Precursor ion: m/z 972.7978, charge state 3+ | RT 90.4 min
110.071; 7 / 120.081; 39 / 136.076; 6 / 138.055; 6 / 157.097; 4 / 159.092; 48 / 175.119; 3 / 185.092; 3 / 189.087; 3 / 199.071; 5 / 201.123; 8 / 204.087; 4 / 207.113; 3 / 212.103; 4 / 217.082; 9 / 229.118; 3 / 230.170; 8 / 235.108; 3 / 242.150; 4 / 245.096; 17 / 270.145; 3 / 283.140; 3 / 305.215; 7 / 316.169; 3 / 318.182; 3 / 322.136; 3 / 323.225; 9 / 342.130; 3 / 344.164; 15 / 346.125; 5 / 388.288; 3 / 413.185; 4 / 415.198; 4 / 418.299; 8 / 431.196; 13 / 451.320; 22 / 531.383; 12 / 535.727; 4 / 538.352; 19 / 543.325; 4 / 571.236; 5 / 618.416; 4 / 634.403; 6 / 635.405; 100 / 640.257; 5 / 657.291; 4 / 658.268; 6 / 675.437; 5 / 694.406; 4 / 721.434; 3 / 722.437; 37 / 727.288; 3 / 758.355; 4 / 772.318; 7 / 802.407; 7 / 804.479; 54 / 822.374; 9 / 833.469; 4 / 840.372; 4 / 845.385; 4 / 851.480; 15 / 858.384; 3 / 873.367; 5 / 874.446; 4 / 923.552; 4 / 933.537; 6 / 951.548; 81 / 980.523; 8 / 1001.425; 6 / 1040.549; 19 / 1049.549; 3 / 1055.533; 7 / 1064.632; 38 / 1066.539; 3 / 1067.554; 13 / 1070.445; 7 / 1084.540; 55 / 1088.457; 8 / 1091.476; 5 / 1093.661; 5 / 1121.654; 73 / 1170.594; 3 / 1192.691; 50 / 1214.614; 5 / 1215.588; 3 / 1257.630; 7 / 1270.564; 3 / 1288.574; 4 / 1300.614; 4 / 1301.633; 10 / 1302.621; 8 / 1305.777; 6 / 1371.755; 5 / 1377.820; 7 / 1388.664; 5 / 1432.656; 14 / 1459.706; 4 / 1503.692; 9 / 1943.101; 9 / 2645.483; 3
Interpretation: DLW(ox)PMVSPEDTQSLSFSEESPSK(tmtpro) (fairly high, 90%); alternatively DLWPM(ox)VSPEDTQSLSFSEESPSK(tmtpro) (very low, 5%)
PTMs: oxidation on W3 and a TMTpro tag on K23; Formula: C121[13C]7H195N27[15N]2O46S; Theoretical neutral mass: 2915.3707 Da; Precursor error: +0.3 ppm; Bonds covered: 12 of 22; Measured neutral mass: 2915.372 Da
Marked peaks under the best match:
mz,ion
120.081,immonium F
159.092,immonium W
201.123,a_2
229.118,b_2
305.215,intact tag
342.130,int. PED
346.125,int. EDT
413.185,b_3-H2O
415.198,int. PMVS
431.196,b_3
451.320,y_1
538.352,y_2
571.236,int. PEDTQ
635.405,y_3
658.268,int. PEDTQS
722.437,y_4
758.355,b_6
833.469,y_5-H2O
845.385,b_7
851.480,y_5
980.523,y_6
1049.549,y_7-H2O
1067.554,y_7
1214.614,y_8

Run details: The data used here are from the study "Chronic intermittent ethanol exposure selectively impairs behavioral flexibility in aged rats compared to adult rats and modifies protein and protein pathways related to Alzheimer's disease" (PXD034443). In terms of species, the sample is from Rattus norvegicus. The sample: material: hippocampus; time: young adult (8 weeks old at start); tmt mix: ethanol gavage and water gavage rats; fraction: 12. Digestion protease: trypsin. Mass spectrometer used: Q Exactive HF.